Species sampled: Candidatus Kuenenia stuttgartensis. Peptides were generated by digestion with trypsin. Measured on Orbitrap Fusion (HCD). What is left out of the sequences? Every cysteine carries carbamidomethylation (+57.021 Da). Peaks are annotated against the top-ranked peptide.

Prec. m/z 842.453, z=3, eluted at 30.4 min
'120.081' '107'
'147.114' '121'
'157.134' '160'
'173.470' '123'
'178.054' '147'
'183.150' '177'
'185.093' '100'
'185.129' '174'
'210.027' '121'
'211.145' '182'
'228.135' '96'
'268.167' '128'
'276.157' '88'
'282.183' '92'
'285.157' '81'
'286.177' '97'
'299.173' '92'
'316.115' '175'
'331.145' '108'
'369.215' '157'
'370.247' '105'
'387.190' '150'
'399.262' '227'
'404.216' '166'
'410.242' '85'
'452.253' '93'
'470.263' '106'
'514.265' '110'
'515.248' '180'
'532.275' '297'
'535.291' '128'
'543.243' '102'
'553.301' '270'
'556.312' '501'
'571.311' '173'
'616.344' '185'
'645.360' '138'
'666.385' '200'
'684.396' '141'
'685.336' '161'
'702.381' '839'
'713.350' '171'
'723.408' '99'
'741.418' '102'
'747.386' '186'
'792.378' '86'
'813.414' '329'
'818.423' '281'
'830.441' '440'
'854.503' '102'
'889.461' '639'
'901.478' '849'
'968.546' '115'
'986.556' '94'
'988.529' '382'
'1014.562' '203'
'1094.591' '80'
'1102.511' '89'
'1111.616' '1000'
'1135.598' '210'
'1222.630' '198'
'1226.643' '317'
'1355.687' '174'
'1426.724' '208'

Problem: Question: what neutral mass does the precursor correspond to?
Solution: 2524.337 Da; that is (m/z − 1.00728) times 3.

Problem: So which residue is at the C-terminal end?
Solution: Lysine, i.e. K.

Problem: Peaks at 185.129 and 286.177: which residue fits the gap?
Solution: Delta = 101.048; match: threonine (T) (residue mass 101.048).

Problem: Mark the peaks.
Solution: 147.11 y1 +K; 276.16 y2 +E; 404.22 y3 +Q; 532.28 y4 +Q; 645.36 y5 +I; 702.38 y6 +G; 830.44 y7 +Q; 901.48 y8 +A; 1014.56 y9 +L; 1111.62 y10 +P; 556.31 y10++; 1226.64 y11 +D; 1355.69 y12 +E; 1426.72 y13 +A; 185.13 b2 +AL; 286.18 b3 +T; 986.56 b11; 387.19 y3-NH3; 514.27 y4-H2O; 515.25 y4-NH3; 813.41 y7-NH3; 1094.59 y10-NH3; 818.42 y16-H2O++; 268.17 b3-H2O; 369.22 b4-H2O; 470.26 b5-H2O; 571.31 b6-H2O; 684.40 b7-H2O; 741.42 b8-H2O; 854.50 b9-H2O; 968.55 b11-H2O; 157.13 a2; 183.15 internal-PL-CO; 211.15 internal-PL; 228.14 internal-GLG; 282.18 internal-PLA; 285.16 internal-GLGG; 299.17 internal-QGI; 316.12 internal-AED; 410.24 internal-PLAQ

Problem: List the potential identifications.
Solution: {"ALTTTTIGLGGIAEDPLAQGIQQEK": "99%"}

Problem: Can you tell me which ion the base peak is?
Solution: m/z 1111.616 is due to y10, that is, the last 10 residues (PLAQGIQQEK), charge 1+.